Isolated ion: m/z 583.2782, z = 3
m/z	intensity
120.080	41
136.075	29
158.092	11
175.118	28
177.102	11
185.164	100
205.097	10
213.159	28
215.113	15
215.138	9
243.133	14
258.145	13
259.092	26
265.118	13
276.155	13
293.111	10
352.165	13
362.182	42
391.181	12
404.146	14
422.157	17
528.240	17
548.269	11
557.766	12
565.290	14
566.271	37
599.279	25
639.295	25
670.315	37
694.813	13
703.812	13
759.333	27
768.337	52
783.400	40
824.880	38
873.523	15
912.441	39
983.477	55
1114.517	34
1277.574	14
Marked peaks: 276.16 y2+ +EK, 391.18 y3+ +D, 528.24 y4+ +H, 599.28 y5+ +A, 670.32 y6+ +A, 783.40 y7+ +L, 912.44 y8+ +E, 983.48 y9+ +A, 1114.52 y10+ +M, 557.77 y10++, 1277.57 y11+ +Y, 639.30 y11++, 703.81 y12++ +E, 768.34 y13++ +E, 824.88 y14++ +L, 213.16 b2+ +VL, 258.15 y2-H2O+, 694.81 y12-H2O++, 759.33 y13-H2O++, 185.16 a2+, 215.14 internal LE-CO, 243.13 internal LE, 259.09 internal EE, 265.12 internal EY-CO, 293.11 internal EY, 404.15 internal EEY-H2O, 422.16 internal EEY, 136.08 Imm-Y
Potential peptides:
  VLEEYMAELAAHDEK [99%]
Modified residues: none | Formula: C76H118N18O27S | Monoisotopic mass: 1746.8135 Da | Intensity explained: 75% | Measured neutral mass: 1746.813 Da

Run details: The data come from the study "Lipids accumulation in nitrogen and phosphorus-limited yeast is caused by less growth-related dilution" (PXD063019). The study's record names Yarrowia lipolytica and Rhodotorula toruloides. Experimental condition: strain: IFO0880; material: cells; method: label-free data-dependent acquisition, Orbitrap Fusion Lumos. The digestion used trypsin. Fragmentation: HCD.